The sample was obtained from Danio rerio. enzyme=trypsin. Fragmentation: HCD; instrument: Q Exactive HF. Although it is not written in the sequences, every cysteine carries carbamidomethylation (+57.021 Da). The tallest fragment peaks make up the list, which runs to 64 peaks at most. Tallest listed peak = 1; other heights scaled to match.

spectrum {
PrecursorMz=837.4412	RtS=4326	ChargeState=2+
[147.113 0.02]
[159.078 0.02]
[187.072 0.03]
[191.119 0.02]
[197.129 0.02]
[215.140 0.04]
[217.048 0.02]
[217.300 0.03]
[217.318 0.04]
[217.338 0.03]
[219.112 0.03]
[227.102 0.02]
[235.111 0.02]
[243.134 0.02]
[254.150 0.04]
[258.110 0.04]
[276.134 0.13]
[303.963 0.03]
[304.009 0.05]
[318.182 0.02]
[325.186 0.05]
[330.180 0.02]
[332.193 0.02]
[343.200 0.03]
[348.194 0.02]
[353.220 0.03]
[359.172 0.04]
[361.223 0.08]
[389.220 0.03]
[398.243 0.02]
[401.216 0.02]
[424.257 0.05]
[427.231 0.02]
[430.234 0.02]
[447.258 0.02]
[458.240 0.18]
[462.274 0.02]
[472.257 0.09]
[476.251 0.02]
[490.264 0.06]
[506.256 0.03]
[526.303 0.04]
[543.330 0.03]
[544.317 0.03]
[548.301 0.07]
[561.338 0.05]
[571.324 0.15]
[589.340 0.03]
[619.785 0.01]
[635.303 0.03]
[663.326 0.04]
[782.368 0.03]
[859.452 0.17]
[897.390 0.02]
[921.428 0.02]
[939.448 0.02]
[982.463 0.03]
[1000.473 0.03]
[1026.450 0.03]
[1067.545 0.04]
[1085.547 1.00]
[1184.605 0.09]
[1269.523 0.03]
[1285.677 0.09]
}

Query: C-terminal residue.
Lysine, written K.

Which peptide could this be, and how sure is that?
FAGLTVPEPVDTQTAK
Assignment confidence: 0.99

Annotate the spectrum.
- y10, 1085.547
- y8, 859.452
- b6-H2O, 571.324
- b3, 276.134
- y11, 1184.605
- y12, 1285.677
- b5-H2O, 472.257
- a4, 361.223
- y5, 548.301
- b5, 490.264
- a6, 561.338
- int. LT, 215.140
- y10-H2O, 1067.545
- y6, 663.326
- b6, 589.340
- b2, 219.112
- b4, 389.220
- int. AGLT, 343.200
- y8^2, 430.234
- y4, 447.258
- a5, 462.274
- a2, 191.119
- int. VP, 197.129
- y1, 147.113
- int. PE, 227.102

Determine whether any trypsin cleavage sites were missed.
Zero missed sites.

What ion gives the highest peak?
Ion y10 is the peak at m/z 1085.547: the last 10 residues (PEPVDTQTAK), charge 1+.

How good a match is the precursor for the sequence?
The error is +0.4 ppm relative to the theoretical m/z of 837.4409.

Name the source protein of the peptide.
ATP synthase subunit d, mitochondrial (atp5pd, Q6PC77), residues 74 to 89.